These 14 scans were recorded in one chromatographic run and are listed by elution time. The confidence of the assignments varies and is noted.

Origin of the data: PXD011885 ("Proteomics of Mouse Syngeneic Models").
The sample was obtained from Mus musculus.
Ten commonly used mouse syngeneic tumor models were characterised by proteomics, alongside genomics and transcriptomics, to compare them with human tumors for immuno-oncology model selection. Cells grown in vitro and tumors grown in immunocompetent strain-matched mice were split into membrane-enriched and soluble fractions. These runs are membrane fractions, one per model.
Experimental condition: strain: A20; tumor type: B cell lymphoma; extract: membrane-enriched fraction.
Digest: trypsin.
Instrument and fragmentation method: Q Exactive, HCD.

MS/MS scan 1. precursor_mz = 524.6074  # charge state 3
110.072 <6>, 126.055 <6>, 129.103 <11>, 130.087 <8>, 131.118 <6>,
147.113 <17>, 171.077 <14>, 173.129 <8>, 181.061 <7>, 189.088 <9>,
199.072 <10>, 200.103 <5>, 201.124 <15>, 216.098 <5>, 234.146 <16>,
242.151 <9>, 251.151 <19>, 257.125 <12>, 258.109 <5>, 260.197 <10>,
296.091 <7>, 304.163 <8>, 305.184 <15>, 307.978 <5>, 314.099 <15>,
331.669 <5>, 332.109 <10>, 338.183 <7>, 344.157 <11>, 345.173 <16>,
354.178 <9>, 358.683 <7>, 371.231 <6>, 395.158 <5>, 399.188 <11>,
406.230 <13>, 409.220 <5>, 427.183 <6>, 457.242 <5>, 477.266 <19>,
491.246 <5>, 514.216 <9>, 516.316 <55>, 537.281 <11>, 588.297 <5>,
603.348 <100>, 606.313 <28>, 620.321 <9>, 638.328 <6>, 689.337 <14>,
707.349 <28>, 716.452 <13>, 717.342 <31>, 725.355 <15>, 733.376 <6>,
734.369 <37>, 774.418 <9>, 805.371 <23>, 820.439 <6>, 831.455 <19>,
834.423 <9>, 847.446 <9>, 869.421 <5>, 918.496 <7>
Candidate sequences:
1) LHSAQTSIQEATASK	confident, 99%
Calculated monoisotopic mass: 1570.7951 Da; Protein: Nuclear pore membrane glycoprotein 210 (Nup210, Q9QY81)
Fragment assignments: y1 (147.113); y2 (234.146); y3 (305.184); y4 (406.230); y5 (477.266); y6 (606.313); y7 (734.369); y8 (847.446); b2 (251.151); b3 (338.183); b4 (409.220); b5 (537.281); b6 (638.328); b7 (725.355); y1-H2O (129.103); y1-NH3 (130.087); y6-H2O (588.297); y7-NH3 (717.342); y7-H2O^2+ (358.683); b6-H2O (620.321); b7-H2O (707.349); b7-H2O^2+ (354.178); b8-H2O (820.439); H immonium (110.072)

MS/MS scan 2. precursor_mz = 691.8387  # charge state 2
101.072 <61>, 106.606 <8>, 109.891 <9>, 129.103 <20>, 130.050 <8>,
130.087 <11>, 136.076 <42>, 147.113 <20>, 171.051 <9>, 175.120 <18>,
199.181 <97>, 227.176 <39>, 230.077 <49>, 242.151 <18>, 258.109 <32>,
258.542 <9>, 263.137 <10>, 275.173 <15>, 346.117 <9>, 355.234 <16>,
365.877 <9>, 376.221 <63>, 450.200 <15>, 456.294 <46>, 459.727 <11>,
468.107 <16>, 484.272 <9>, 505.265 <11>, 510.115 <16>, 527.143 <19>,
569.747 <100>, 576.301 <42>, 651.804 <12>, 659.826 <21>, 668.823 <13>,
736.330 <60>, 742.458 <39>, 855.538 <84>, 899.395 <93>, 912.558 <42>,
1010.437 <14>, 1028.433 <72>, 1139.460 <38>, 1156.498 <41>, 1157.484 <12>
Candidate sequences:
1) LLQEYC[Carbamidomethyl]AETGAK	confident, 99%
Calculated monoisotopic mass: 1381.6548 Da; Protein: 1-phosphatidylinositol 4,5-bisphosphate phosphodiesterase gamma-2 (Plcg2, Q8CIH5)
Fragment assignments: y1 (147.113); y3 (275.173); y4 (376.221); y5 (505.265); y6 (576.301); y7 (736.330); y8 (899.395); y8^2+ (450.200); y9 (1028.433); y10 (1156.498); b2 (227.176); b3 (355.234); b4 (484.272); y1-H2O (129.103); y1-NH3 (130.087); y9-H2O (1010.437); y10-NH3 (1139.460); y10-H2O^2+ (569.747); a2 (199.181); int. LQ (242.151); int. QE (258.109); Q immonium (101.072); Y immonium (136.076)

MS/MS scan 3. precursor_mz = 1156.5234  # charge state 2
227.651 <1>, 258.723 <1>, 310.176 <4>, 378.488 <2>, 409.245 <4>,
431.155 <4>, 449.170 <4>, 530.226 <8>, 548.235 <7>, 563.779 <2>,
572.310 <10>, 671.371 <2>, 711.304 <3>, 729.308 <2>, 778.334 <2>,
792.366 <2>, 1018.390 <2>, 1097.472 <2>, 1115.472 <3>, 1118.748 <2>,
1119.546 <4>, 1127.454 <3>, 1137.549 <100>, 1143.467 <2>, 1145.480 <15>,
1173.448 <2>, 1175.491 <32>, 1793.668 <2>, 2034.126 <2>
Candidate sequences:
1) SESDLSQPESDEEGYALSGRR	possible, 60%
2) anything else	possible, 40%
Fragment assignments: y10 (1137.549); b11 (1175.491); y10-H2O (1119.546); b7-H2O (729.308)

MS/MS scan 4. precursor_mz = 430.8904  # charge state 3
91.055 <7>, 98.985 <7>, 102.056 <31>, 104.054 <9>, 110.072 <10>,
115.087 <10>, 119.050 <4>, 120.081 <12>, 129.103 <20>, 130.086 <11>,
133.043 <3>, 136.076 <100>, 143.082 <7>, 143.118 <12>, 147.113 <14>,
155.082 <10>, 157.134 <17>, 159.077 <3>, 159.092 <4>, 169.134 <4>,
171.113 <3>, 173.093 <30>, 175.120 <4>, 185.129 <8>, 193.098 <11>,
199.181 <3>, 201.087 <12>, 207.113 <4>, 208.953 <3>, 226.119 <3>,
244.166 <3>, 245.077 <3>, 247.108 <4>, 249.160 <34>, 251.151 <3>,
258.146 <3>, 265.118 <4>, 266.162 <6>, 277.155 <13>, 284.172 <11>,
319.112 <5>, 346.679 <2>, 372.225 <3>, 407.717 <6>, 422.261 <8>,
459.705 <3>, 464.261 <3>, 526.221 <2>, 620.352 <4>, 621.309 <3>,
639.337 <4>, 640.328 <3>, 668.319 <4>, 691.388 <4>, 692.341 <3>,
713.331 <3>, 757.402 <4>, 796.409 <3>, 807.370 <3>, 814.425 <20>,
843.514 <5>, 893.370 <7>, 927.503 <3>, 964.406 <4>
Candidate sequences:
1) AEYLGSC[Carbamidomethyl]LLHK	confident, 99%
Calculated monoisotopic mass: 1289.6438 Da; Protein: Long-chain-fatty-acid--CoA ligase 5 (Acsl5, Q8JZR0)
Fragment assignments: y1 (147.113); y2 (284.172); y6 (757.402); y7 (814.425); y7^2+ (407.717); y8 (927.503); y8^2+ (464.261); b2 (201.087); y1-H2O (129.103); y1-NH3 (130.086); y2-H2O (266.162); y7-H2O (796.409); a2 (173.093); int. LGS (258.146); E immonium (102.056); H immonium (110.072); C(cam) immonium (133.043); Y immonium (136.076)

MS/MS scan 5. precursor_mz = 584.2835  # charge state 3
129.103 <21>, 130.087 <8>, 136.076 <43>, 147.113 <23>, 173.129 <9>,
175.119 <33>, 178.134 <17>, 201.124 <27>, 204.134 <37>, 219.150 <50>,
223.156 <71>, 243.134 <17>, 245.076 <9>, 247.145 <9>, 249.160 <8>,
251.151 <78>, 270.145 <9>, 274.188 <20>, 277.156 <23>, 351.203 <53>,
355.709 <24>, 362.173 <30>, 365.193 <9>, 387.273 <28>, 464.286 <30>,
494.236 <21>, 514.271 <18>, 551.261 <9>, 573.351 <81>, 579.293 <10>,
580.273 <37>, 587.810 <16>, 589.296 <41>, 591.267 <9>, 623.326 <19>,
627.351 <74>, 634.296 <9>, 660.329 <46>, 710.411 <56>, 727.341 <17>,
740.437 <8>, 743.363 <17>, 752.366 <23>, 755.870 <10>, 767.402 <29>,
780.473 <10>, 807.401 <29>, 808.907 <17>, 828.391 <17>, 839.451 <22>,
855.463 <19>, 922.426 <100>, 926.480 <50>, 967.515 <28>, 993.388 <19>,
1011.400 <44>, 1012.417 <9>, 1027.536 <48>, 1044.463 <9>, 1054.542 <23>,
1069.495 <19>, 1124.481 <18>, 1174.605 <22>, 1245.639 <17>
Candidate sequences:
1) HLNEGTDEDIYLFGK	confident, 99%
Calculated monoisotopic mass: 1749.8210 Da; Protein: Beta-galactoside alpha-2,6-sialyltransferase 1 (St6gal1, Q64685)
Fragment assignments: y1 (147.113); y2 (204.134); y3 (351.203); y4 (464.286); y5 (627.351); y6 (740.437); y7 (855.463); b2 (251.151); b3 (365.193); b4 (494.236); b5 (551.261); b9 (1011.400); b10 (1124.481); y1-H2O (129.103); y1-NH3 (130.087); b6-H2O (634.296); b9-H2O (993.388); a2 (223.156); Y immonium (136.076)

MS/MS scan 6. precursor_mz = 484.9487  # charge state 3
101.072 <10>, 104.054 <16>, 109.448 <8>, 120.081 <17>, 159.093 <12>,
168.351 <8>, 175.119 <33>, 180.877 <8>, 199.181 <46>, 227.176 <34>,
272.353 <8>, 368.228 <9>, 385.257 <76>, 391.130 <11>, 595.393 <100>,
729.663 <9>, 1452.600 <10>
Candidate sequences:
1) LLISGMDQPLPLR	probable, 90%
Calculated monoisotopic mass: 1451.8170 Da; Protein: Stimulator of interferon genes protein (Sting1, Q3TBT3)
Fragment assignments: y1 (175.119); y3 (385.257); y5 (595.393); b2 (227.176); y3-NH3 (368.228); a2 (199.181); int. SGMD (391.130); Q immonium (101.072); M immonium (104.054)

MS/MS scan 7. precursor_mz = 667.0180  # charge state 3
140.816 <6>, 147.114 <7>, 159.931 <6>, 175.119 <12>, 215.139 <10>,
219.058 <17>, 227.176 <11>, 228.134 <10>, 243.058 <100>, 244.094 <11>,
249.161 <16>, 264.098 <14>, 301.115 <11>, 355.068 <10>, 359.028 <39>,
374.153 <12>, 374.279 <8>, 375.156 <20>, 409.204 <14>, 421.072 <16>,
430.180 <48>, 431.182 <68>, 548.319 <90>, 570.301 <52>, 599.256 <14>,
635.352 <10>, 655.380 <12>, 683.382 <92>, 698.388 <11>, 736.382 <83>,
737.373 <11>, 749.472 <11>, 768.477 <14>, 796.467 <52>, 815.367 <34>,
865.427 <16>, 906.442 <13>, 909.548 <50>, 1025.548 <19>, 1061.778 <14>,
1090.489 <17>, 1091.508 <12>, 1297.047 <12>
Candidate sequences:
1) ARLDNILLFQNYEFDK	probable, 90%
Calculated monoisotopic mass: 1998.0211 Da; Protein: B-cell receptor CD22 (Cd22, P35329)
Fragment assignments: y1 (147.114); y3 (409.204); y6 (815.367); y8 (1090.489); b5 (570.301); b6 (683.382); b7 (796.467); b8 (909.548); a7 (768.477)

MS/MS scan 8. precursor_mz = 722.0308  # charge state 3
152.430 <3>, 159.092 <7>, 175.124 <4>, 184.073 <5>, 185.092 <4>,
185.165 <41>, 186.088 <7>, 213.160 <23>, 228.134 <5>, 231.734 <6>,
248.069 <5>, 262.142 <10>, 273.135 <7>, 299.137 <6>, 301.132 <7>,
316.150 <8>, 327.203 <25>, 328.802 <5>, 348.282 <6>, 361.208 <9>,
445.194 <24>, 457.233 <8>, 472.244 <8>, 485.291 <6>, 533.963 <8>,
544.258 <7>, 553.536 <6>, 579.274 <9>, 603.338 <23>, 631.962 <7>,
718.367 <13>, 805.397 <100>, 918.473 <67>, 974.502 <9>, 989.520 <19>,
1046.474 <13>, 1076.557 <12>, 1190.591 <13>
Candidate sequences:
1) LVNWSC[Carbamidomethyl]TLNSAISDIEVDK	confident, 99%
Calculated monoisotopic mass: 2163.0518 Da; Protein: Valine--tRNA ligase (Vars1, Q9Z1Q9)
Fragment assignments: y2 (262.142); y3 (361.208); y5 (603.338); y6 (718.367); y7 (805.397); y8 (918.473); y9 (989.520); y10 (1076.557); y11 (1190.591); b2 (213.160); b3 (327.203); y4-H2O (472.244); a2 (185.165); int. LN (228.134); int. SC[Carbamidomethyl] (248.069); int. NW-CO (273.135); int. NW (301.132); int. ISD (316.150); int. SDIE (445.194); int. DIEV (457.233); W immonium (159.092)

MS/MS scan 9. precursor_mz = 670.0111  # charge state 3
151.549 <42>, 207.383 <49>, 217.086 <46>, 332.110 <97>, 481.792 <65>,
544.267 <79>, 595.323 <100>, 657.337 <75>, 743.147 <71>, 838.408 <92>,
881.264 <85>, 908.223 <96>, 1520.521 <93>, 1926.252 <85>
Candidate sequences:
1) DTDVIIWDVINESGLYR	probable, 90%
Calculated monoisotopic mass: 2006.9949 Da; Protein: WD repeat-containing protein 3 (Wdr3, Q8BHB4)
Fragment assignments: y5 (595.323); y7 (838.408); b2 (217.086); b3 (332.110); b5 (544.267); b6 (657.337)

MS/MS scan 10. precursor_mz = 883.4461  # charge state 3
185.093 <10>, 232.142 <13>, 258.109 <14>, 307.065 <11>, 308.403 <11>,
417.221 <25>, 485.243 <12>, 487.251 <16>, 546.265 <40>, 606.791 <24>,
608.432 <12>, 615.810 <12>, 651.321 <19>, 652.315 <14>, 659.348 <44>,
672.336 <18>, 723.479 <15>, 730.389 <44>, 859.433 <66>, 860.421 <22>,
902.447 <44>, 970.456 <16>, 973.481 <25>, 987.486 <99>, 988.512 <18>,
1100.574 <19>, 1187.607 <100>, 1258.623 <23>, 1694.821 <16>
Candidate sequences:
1) PSVLGSMMVASTSAAASLQEALENAGR	confident, 99%
Calculated monoisotopic mass: 2647.2946 Da; Protein: Nuclear pore complex protein Nup155 (Nup155, Q99P88)
Fragment assignments: y2 (232.142); y4 (417.221); y5 (546.265); y6 (659.348); y7 (730.389); y8 (859.433); y9 (987.486); y10 (1100.574); y11 (1187.607); y12 (1258.623); b2 (185.093); b7 (672.336); b9 (902.447); b10 (973.481); y9-NH3 (970.456); y9-H2O^2+ (485.243); int. QE (258.109)

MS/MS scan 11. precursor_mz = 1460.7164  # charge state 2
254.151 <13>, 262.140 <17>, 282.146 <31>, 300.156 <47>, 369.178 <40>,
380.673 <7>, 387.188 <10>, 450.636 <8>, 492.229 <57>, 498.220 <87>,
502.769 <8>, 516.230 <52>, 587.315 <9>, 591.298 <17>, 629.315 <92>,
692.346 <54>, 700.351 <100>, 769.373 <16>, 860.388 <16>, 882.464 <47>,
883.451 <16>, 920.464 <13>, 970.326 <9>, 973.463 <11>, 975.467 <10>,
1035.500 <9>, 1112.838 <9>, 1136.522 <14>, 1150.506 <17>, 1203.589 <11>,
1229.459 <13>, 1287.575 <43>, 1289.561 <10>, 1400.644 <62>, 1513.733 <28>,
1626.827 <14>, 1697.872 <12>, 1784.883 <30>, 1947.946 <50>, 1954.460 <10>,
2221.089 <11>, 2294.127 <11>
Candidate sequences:
1) [Acetyl]-ASVSELAC[Carbamidomethyl]IYSALILHDDEVTVTEDK	confident, 99%
Calculated monoisotopic mass: 2919.4059 Da; Protein: Large ribosomal subunit protein P1 (Rplp1, P47955)
Fragment assignments: y2 (262.140); y4 (492.229); y5 (591.298); y6 (692.346); y8 (920.464); y9 (1035.500); y10 (1150.506); y11 (1287.575); y12 (1400.644); y13 (1513.733); y14 (1626.827); y15 (1697.872); y16 (1784.883); y17 (1947.946); y19 (2221.089); b3 (300.156); b4 (387.188); b5 (516.230); b6 (629.315); b7 (700.351); b8 (860.388); b9 (973.463); b10 (1136.522); b3-H2O (282.146); b4-H2O (369.178); b5-H2O (498.220)

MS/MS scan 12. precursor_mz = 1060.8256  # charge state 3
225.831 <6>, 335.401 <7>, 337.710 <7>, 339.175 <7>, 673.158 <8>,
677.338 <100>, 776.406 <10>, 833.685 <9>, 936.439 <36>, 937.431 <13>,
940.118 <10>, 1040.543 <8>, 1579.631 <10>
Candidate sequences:
1) FGSSEIYNIVEAFDEVEDSLC[Carbamidomethyl]VPQYNR	possible, 60%
2) anything else	possible, 40%
Fragment assignments: y5 (677.338); y5^2+ (339.175); y6 (776.406); y7 (936.439)

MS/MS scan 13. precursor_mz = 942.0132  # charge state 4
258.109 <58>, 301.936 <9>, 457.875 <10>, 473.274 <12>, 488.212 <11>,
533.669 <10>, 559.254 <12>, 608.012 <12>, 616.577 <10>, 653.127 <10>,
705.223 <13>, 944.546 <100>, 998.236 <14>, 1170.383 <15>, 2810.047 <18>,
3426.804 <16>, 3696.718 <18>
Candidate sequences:
1) DAAVMAFGSILEGPEPNQLKPLVIQAMPTLIELMK	possible, 60%
2) anything else	possible, 40%
Fragment assignments: y8 (944.546); b3 (258.109); b5 (488.212); b6 (559.254)

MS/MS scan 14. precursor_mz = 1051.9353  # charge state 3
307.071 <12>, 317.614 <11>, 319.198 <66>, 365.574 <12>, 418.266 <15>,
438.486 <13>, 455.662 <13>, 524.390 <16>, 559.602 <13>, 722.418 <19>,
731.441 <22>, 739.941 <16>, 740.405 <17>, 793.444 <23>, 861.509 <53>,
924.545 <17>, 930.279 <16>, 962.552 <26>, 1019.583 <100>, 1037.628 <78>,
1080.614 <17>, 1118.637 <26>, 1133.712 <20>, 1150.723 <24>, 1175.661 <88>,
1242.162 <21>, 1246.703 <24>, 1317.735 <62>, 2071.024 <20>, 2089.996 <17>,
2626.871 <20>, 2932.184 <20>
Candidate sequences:
1) EPVSLTLALLLGGLTMGGIAAGVGTGTTALVATK	probable, 90%
Calculated monoisotopic mass: 3152.7730 Da
Fragment assignments: y3 (319.198); y4 (418.266); y9 (861.509); y10 (962.552); y11 (1019.583); y12 (1118.637); y13 (1175.661); y14 (1246.703); y15 (1317.735); b7 (740.405); b9 (924.545); b10 (1037.628); b11 (1150.723); b7-H2O (722.418); b8-H2O (793.444)